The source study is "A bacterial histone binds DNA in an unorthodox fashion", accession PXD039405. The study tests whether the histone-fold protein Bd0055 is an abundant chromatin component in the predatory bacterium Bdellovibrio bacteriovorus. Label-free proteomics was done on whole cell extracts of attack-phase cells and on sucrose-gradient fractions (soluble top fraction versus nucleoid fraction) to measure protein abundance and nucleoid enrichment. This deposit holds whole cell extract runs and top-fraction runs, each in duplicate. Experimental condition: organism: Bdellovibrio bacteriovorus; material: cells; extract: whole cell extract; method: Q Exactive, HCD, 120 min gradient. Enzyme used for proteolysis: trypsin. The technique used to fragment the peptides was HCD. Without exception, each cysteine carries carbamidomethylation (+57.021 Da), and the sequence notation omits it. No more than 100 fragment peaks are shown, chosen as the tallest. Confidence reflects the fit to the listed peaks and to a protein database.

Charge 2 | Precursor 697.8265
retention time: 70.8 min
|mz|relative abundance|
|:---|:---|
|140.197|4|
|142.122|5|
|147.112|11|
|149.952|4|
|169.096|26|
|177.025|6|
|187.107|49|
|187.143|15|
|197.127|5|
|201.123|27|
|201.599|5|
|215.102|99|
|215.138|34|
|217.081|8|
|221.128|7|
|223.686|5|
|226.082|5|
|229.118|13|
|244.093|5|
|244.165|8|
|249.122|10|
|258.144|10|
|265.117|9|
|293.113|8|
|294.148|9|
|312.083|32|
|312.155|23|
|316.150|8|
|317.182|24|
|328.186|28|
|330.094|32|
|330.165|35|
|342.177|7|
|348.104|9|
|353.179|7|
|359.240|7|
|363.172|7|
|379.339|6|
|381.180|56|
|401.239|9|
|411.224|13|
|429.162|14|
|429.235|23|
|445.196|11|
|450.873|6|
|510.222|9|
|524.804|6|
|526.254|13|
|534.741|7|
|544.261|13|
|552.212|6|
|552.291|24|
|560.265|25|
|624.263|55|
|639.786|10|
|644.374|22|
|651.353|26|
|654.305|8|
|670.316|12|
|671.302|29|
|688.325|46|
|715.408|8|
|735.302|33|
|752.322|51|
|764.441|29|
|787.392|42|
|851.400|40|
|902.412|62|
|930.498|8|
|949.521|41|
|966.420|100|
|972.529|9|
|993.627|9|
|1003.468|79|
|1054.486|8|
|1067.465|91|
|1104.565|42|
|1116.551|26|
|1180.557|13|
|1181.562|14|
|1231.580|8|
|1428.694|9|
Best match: VDLTDVQNESM(ox)K (99%)
Elemental formula: C56H95N15O24S | Calculated monoisotopic mass: 1393.6395 Da | Error: -0.8 ppm | Bond coverage: 10 of 11 | Protein's organism: Bdellovibrio bacteriovorus | Stretches of unproven order: V1-D2
Identified fragments:
  147.11 y1+
  294.15 y2+
  381.18 y3+
  510.22 y4+
  624.26 y5+
  752.32 y6+
  851.40 y7+
  966.42 y8+
  1067.47 y9+
  1180.56 y10+
  215.10 b2+
  328.19 b3+
  429.24 b4+
  544.26 b5+
  317.18 y3-CH4SO+
  363.17 y3-H2O+
  560.27 y5-CH4SO+
  688.33 y6-CH4SO+
  735.30 y6-NH3+
  787.39 y7-CH4SO+
  1003.47 y9-CH4SO+
  1116.55 y10-CH4SO+
  1231.58 y11-CH4SO+
  639.79 y11-NH3++
  411.22 b4-H2O+
  526.25 b5-H2O+
  187.11 a2+
  401.24 a4+
  187.14 internal LT-CO
  197.13 internal LT-H2O
  201.12 internal DL-CO
  215.14 internal LT
  217.08 internal TD
  226.08 internal NE-H2O
  229.12 internal DL
  244.09 internal NE
  312.16 internal DLT-H2O
  316.15 internal TDV
  330.17 internal DLT
  342.18 internal VQN
  1181.56 y10+ isotope